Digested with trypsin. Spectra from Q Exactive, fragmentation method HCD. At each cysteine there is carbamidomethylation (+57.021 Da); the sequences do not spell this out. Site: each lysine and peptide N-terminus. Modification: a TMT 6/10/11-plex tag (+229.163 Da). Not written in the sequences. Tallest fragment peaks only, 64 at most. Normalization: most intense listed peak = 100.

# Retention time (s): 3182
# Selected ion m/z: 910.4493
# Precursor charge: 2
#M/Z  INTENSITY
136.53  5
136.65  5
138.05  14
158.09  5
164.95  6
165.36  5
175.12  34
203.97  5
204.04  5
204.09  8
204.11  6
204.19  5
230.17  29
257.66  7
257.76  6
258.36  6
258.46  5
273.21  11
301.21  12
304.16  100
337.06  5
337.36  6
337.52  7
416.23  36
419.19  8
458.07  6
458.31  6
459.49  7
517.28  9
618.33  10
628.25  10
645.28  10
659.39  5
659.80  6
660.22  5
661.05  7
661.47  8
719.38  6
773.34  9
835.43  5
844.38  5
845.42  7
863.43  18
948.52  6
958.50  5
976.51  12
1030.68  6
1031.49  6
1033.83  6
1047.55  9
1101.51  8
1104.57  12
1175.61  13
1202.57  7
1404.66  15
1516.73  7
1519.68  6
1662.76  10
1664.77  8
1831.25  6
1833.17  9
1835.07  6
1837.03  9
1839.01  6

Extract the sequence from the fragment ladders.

The neutral mass calculated from the precursor m/z 910.4493 and charge 2+ is 1818.884 Da.

y series from the C-terminal end, starting value H2O + H+ (19.018):
y1 175.12: +156.10 = R
y2 304.16: +129.04 = E
y3 419.19: +115.03 = D
y5 645.28: +226.09 = a gap that fits E + P (order open)
y? 773.34: +128.06 = a gap that fits Q, or A + G (order open)
y? 844.38: +71.04 = A
y? 1101.51: +257.13 = a gap that fits A + W, or R + T (order open)
y? 1202.57: +101.06 = T
y? 1404.66: +202.09 = a gap that fits A + M, or T + T (order open)
y? 1519.68: +115.02 = D
Gap from the last y ion to MH+: 300.21 = A with the terminal +229.16

In the b series, reading runs from the N-terminus and begins at a proton (1.007):
b1 301.21: +300.20 = A with the terminal +229.16
b2 416.23: +115.02 = D
b3 517.28: +101.05 = T
b4 618.33: +101.05 = T
b5 719.38: +101.05 = T
b7 863.43: +144.05 = a gap that fits G + S (order open)
b8 976.51: +113.08 = L/I
b9 1047.55: +71.04 = A
b10 1104.57: +57.02 = G
b11 1175.61: +71.04 = A
b? 1516.73: +341.12 = a gap that this step does not resolve
Between the last b ion and the whole peptide (MH+ - H2O): 285.15 = a gap that fits E + R, or V + W (order open)

Result: ADTTT<144.05>LAGA<226.09>DER, incomplete where a mass is shown. L is written for L/I.

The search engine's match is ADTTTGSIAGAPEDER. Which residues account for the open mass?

GS accounts for the 144.05 gap (calc. 144.053).
PE accounts for the 226.09 gap (calc. 226.095).
Calculated mass 1818.880 Da; observed 1818.884 Da.

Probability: 99%
Fragment ions:
304.16,y2
416.23,b2
175.12,y1
230.17,whole tag
863.43,b7
1404.66,y14
1175.61,b11
1104.57,b10
976.51,b8
301.21,b1
273.21,a1
645.28,y5
628.25,y5-NH3
618.33,b4
1047.55,b9
773.34,y7
517.28,b3
419.19,y3
1101.51,y11
845.42,b7-H2O
1202.57,y12
1516.73,b14
1519.68,y15
719.38,b5
948.52,a8
835.43,a7
958.50,b8-H2O
844.38,y8
158.09,y1-NH3